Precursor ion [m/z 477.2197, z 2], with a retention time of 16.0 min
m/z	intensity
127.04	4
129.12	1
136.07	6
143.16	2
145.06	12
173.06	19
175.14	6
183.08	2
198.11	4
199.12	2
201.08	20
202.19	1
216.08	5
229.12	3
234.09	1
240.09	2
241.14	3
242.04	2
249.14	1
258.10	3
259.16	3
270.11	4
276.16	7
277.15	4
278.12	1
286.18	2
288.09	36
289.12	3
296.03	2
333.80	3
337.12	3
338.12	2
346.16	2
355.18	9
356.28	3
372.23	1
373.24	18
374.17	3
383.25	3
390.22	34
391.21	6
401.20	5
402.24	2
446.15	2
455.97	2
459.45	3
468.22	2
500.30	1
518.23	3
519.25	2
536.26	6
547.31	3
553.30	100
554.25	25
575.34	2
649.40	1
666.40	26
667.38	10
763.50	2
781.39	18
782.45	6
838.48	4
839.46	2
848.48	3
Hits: {"DGDLYNTR": "99%"}
Modifications: none
Formula: C39H60N12O16
Monoisotopic mass: 952.4250 Da
Mass error: -0.2 ppm
Share of listed intensity explained: 74%
Organism: Ruminiclostridium cellulolyticum
Residues whose order the peaks leave open: none
Peaks accounted for: 175.14 = y1 | 276.16 = y2 | 390.22 = y3 | 553.30 = y4 | 666.40 = y5 | 333.80 = y5^2+ | 781.39 = y6 | 838.48 = y7 | 173.06 = b2 | 288.09 = b3 | 401.20 = b4 | 258.10 = y2-H2O | 270.11 = b3-H2O | 383.25 = b4-H2O | 145.06 = a2 | 373.24 = y3-NH3 or a4 | 468.22 = precursor-H2O^2+ | 136.07 = imm. Y | 554.25 = y4 isotope | 667.38 = y5 isotope | 782.45 = y6 isotope | 839.46 = y7 isotope

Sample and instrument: Recorded for this sample: organism: Ruminiclostridium cellulolyticum + Desulfovibrio vulgaris + Methanospirillum hungatei + Methanosaeta concilii; strain: H10 + Hildenborough + JF-1 + GP6; material: cells (quad-culture cell pellet); medium: modified VM medium with 10 g/L cellulose. Proteolysis: trypsin. Acquired on LTQ Orbitrap Elite with HCD. The fragment scans are low resolution (about ±0.5 m/z).